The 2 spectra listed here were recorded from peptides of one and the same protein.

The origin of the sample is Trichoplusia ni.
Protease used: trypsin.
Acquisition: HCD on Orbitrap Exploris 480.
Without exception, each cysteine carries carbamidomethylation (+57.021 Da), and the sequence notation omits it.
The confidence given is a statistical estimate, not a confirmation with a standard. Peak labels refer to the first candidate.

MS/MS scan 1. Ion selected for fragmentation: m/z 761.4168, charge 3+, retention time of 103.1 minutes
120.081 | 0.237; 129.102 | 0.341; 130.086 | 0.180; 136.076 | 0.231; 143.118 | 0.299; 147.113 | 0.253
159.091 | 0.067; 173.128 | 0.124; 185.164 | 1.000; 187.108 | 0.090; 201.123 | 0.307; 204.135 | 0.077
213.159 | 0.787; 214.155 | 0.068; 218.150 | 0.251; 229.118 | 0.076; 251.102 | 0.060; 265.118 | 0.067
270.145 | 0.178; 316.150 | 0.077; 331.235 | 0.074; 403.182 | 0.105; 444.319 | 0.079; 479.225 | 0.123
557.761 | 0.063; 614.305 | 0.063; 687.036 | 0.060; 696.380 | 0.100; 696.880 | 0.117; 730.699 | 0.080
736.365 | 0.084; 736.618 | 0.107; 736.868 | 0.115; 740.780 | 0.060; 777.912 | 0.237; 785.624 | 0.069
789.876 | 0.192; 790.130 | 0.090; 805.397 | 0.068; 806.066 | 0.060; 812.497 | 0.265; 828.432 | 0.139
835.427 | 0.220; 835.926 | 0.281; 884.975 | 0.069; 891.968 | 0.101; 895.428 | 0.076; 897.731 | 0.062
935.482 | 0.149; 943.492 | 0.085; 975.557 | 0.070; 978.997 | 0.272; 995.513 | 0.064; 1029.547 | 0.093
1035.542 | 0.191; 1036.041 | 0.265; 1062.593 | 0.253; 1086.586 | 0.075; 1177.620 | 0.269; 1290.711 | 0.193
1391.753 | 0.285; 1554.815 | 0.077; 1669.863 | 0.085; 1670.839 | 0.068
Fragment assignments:
* 129.10 = y1-H2O
* 130.09 = y1-NH3
* 136.08 = immonium Y
* 147.11 = y1
* 185.16 = a2
* 201.12 = y2-NH3
* 213.16 = b2
* 218.15 = y2
* 229.12 = int. LD
* 251.10 = int. SY
* 265.12 = int. YT
* 316.15 = int. SLD
* 331.24 = y3
* 403.18 = int. SSLD
* 444.32 = y4
* 696.38 = y12^2
* 696.88 = y12^2+i
* 777.91 = y13^2
* 812.50 = y7
* 835.43 = y14^2
* 835.93 = y14^2+i
* 891.97 = y15^2
* 935.48 = y16^2
* 975.56 = y8
* 979.00 = y17^2
* 1035.54 = y18^2
* 1036.04 = y18^2+i
* 1062.59 = y9
* 1177.62 = y10
* 1290.71 = y11
* 1391.75 = y12
* 1554.82 = y13
Putative peptide: LVISSLDYTLDSYPRDILAK - very strong, 99%

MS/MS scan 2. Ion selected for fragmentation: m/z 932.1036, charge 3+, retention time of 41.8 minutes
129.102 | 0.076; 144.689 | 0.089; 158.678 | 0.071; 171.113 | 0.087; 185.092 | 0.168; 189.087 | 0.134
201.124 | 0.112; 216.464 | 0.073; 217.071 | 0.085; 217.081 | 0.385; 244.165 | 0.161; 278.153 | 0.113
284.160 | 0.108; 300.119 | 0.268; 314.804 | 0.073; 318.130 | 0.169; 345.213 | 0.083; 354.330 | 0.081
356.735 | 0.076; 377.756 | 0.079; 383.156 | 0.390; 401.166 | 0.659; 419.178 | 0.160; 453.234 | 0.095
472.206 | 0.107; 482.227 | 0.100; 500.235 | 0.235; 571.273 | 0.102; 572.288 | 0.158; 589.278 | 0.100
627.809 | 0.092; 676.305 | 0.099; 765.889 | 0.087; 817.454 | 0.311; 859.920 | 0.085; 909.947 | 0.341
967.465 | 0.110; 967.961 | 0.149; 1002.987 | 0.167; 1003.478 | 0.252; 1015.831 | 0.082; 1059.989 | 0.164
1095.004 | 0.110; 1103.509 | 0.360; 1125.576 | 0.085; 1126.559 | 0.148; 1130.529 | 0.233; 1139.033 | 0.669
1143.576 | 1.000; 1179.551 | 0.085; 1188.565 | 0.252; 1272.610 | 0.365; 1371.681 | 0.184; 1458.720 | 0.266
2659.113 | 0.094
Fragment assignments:
* 129.10 = y1-H2O
* 171.11 = int. VA
* 189.09 = a2
* 201.12 = int. TV
* 217.08 = b2
* 244.17 = y2
* 300.12 = b3-H2O
* 318.13 = b3
* 345.21 = y3
* 401.17 = b4-H2O
* 419.18 = b4
* 500.24 = b5-H2O
* 571.27 = b6-H2O
* 572.29 = y10^2
* 589.28 = b6
* 627.81 = y11-H2O^2
* 676.31 = b7
* 817.45 = y7
* 909.95 = y17^2
* 967.47 = y18^2
* 967.96 = y18^2+i
* 1002.99 = y19^2
* 1059.99 = y20^2
* 1095.00 = y21-NH3^2
* 1103.51 = y21^2
* 1125.58 = y10-H2O
* 1126.56 = y10-NH3
* 1130.53 = y22-NH3^2
* 1139.03 = y22^2
* 1143.58 = y10
* 1179.55 = y23-H2O^2
* 1188.57 = y23^2
* 1272.61 = y11
* 1371.68 = y12
* 1458.72 = y13
Putative peptide: TDTTVASNADTSTASVEPNDTNTRTPK - very strong, 99%

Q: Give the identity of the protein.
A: Rapamycin-insensitive companion of mTOR (LOC113494981, A0A7E5VM20).